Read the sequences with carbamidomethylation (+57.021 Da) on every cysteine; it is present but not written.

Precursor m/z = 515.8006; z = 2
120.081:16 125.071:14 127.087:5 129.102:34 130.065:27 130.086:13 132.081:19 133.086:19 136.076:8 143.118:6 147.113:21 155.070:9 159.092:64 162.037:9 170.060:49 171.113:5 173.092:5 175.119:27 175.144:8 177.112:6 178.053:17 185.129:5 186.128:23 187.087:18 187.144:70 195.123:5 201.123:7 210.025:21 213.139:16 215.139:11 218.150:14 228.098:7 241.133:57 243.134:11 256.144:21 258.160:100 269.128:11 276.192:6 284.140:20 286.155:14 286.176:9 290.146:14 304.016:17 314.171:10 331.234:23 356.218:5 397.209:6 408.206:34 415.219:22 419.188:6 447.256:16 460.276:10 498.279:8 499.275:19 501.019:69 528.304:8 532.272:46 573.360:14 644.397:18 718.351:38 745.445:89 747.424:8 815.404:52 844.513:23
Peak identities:
147.113  y1
218.150  y2
331.234  y3
460.276  y4
573.360  y5
644.397  y6
745.445  y7
844.513  y8
286.155  b2
129.102  y1-H2O
130.086  y1-NH3
201.123  y2-NH3
258.160  a2
286.176  internal TAL
314.171  internal ALE
356.218  internal LEL
415.219  internal TALE
159.092  W immonium
First choice: WVTALELAK, confident, 99%
Molecular formula: C49H79N11O13
Mass error: +0.7 ppm
Bonds covered: 8 of 8
Organism: Homo sapiens
Neutral mass: 1029.587 Da
Residues whose order the peaks leave open: none

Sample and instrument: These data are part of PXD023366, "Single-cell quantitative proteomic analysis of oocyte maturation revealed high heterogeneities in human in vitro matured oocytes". The sample under study is from Homo sapiens. Recorded for this sample: material: oocyte (single cell); time: metaphase II; treatment: in vivo maturation. The enzyme used for digestion was trypsin. Spectra were recorded on Q Exactive HF using HCD fragmentation.